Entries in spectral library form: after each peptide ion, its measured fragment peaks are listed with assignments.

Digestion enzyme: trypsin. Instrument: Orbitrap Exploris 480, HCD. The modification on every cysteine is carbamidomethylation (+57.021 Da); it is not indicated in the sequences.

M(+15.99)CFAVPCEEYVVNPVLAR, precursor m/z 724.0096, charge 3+
101.071	8	?
102.055	19	immonium E
110.071	12	?
115.087	8	?
120.081	23	immonium F
129.102	8	?
136.076	100	immonium Y
145.097	7	?
147.113	4	?
155.081	6	?
165.069	5	?
173.092	5	?
175.119	15	y1
185.165	5	?
187.071	5	?
200.139	6	?
214.118	7	int. VN
219.114	7	int. FA
226.118	5	?
228.133	4	?
229.118	5	?
230.095	5	?
233.163	11	?
235.118	25	?
235.144	19	?
246.156	5	y2
250.152	7	?
251.149	5	?
258.086	11	?
263.138	10	?
277.084	4	?
278.184	6	y5 2+
296.124	6	?
308.073	9	b2
320.159	6	?
326.171	9	?
330.191	7	?
334.105	6	?
359.239	7	y3
387.132	20	int. PCE
405.141	5	?
445.237	7	?
455.139	11	b3
473.239	17	?
478.234	11	?
488.183	6	?
499.300	31	?
516.174	46	int. PCEE
526.178	32	b4
534.233	6	?
555.361	49	y5
558.326	4	?
561.250	5	b5-CH4SO
582.301	5	?
586.326	12	?
592.286	12	?
594.814	53	?
597.252	15	a5
610.296	23	?
625.246	81	b5
646.370	22	?
651.234	8	?
662.321	5	?
669.404	60	y6
677.374	23	?
679.235	15	int. PCEEY
680.371	7	?
695.388	31	?
705.371	36	?
709.437	5	?
761.379	5	?
768.472	78	y7
773.392	6	y13 2+
775.409	27	?
778.297	11	?
794.390	5	?
826.528	5	?
827.527	6	?
867.541	45	y8
874.477	12	?
875.485	13	?
877.379	5	?
882.323	5	b7
886.430	5	?
887.462	6	?
943.461	5	?
945.482	4	?
1011.370	4	b8
1016.480	6	?
1030.604	28	y9
1034.548	5	?
1091.570	6	?
1140.413	24	b9
1146.557	5	?
1147.524	8	?
1159.635	10	y10
1188.625	18	?
1215.632	5	?
1288.692	6	y11
1303.468	8	b10
Match probability: 99%

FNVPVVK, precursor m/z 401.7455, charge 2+
101.070	4	?
101.107	2	immonium K
102.055	5	?
104.053	2	?
106.032	4	?
120.081	100	immonium F
127.050	2	?
129.102	56	y1-H2O
130.086	11	y1-NH3
141.065	1	?
142.122	2	?
143.117	2	?
145.060	4	?
147.113	23	y1
157.133	1	?
159.076	4	?
162.091	2	?
165.102	1	?
169.133	8	?
173.055	4	?
175.087	3	?
175.119	6	?
183.112	3	?
185.164	4	?
186.123	2	?
187.071	5	?
187.144	62	?
197.128	34	?
199.180	6	?
201.123	7	?
207.112	23	?
212.139	6	?
213.160	1	?
214.118	2	?
215.139	20	?
217.096	10	?
227.174	6	?
228.171	2	y2-H2O
229.118	17	?
230.150	3	?
234.123	4	a2
235.106	3	?
245.094	7	b2-NH3
246.093	1	?
246.180	15	y2
260.196	7	?
262.118	35	b2
284.086	2	?
286.140	2	?
294.145	2	?
296.196	12	int. VPV
302.098	8	?
306.159	1	?
314.206	2	?
316.165	7	?
325.225	1	?
328.185	8	?
328.225	3	y3-NH3
342.202	5	?
343.237	3	?
345.254	3	?
359.264	4	?
361.186	2	b3
387.189	2	?
393.213	3	?
395.265	2	int. VPVV
399.113	2	?
413.215	1	?
415.176	3	?
417.124	10	?
436.229	5	?
438.304	2	?
442.302	39	y4
456.316	5	?
470.298	2	?
474.265	3	?
484.199	2	?
485.192	2	?
488.308	7	?
500.281	1	?
502.214	3	?
512.197	3	?
523.358	1	?
528.265	2	?
530.208	16	?
540.279	2	b5-NH3
541.371	19	y5
567.269	18	?
587.373	38	?
589.369	3	?
597.286	1	?
605.311	2	?
615.297	2	?
638.388	10	y6-NH3
643.299	3	?
655.413	20	y6
684.427	3	?
688.402	5	?
700.458	4	?
704.381	3	?
Match probability: 99%

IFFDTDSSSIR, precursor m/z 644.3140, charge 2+
101.071	4	?
104.053	5	?
120.081	50	immonium F
129.102	7	?
130.066	4	?
136.076	3	?
147.113	1	?
157.133	5	?
159.076	1	?
159.092	8	?
170.060	1	?
173.129	2	int. SI-CO
175.090	3	?
175.119	4	y1
185.128	3	?
185.165	1	?
187.071	2	?
201.123	1	int. SI
203.085	3	?
227.103	1	?
233.165	72	a2
235.106	3	int. FD-CO
240.134	1	?
242.149	1	?
244.165	1	?
246.123	2	?
258.109	2	?
260.107	1	?
261.160	38	b2
263.102	6	int. FD
267.149	9	int. FF-CO
274.119	4	?
284.124	1	?
288.202	1	y2
295.144	4	int. FF
345.213	2	?
364.150	2	int. FDT
375.233	2	y3
384.710	1	?
399.216	1	?
408.225	1	b3
410.171	3	int. FFD
446.219	2	?
462.268	3	y4
491.236	1	?
495.303	2	?
505.229	2	y9-H2O 2+
514.236	2	y9 2+
518.236	1	?
523.252	2	b4
529.308	3	?
546.220	1	?
549.299	13	y5
555.291	2	?
587.772	1	y10 2+
608.314	7	?
610.329	8	?
620.294	1	?
627.341	1	?
631.305	1	?
646.303	2	?
664.326	11	y6
713.868	1	?
714.368	3	?
747.359	2	y7-H2O
765.373	28	y7
775.354	1	?
794.384	1	?
795.401	2	?
796.409	3	?
797.418	3	?
862.393	4	y8-H2O
863.384	1	?
880.400	45	y8
891.430	6	?
892.436	7	?
896.467	1	?
924.467	5	?
925.470	6	?
997.512	1	?
1005.519	1	?
1009.452	5	y9-H2O
1013.514	1	?
1027.469	100	y9
1037.554	1	?
1038.571	2	?
1039.555	1	?
1128.545	2	?
1174.535	19	y10
1201.625	2	?
1256.600	2	?
Match probability: 99%

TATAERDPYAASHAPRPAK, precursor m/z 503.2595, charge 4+
100.076	2	?
101.071	13	?
109.732	2	?
110.072	25	immonium H
121.285	2	?
127.086	3	?
129.066	3	?
129.102	9	y1-H2O
130.087	2	y1-NH3
136.076	6	immonium Y
145.097	100	a2
147.113	5	y1
149.045	21	?
167.056	20	?
173.092	54	b2
209.104	3	int. HA
221.086	4	?
225.099	2	int. SH
226.120	2	int. ATA-H2O
233.130	2	?
239.096	7	?
240.096	2	?
244.128	3	int. ATA
246.183	2	?
256.132	2	b3-H2O
274.140	3	b3
281.052	19	?
296.137	2	int. ASH
299.062	86	?
315.206	2	y3
320.200	3	y6 2+
324.683	2	?
341.020	5	?
344.980	8	?
357.216	2	?
359.029	15	?
364.215	5	?
367.173	2	int. AASH
369.196	2	?
388.730	8	y7 2+
403.194	3	?
415.037	49	?
432.246	7	y8 2+
439.221	2	?
440.261	2	?
452.715	3	?
467.766	4	y9 2+
472.213	3	int. AERD
485.273	7	?
497.937	2	?
537.282	2	?
568.357	38	y5
573.259	8	?
574.282	3	?
579.263	2	?
579.633	3	y16 3+
579.968	6	?
584.818	3	y11 2+
585.299	10	?
586.285	4	?
591.272	4	?
600.279	4	?
613.315	17	y17 3+
633.341	9	y12 2+
635.798	6	?
636.992	4	y18 3+
639.393	24	y6
650.296	4	?
727.428	8	?
745.349	3	b7
763.376	5	?
765.412	2	?
776.461	7	y7
783.398	2	?
825.434	2	?
863.487	7	y8
904.418	4	?
934.532	4	y9
975.460	4	?
1044.481	3	?
1062.494	9	?
Match probability: 99%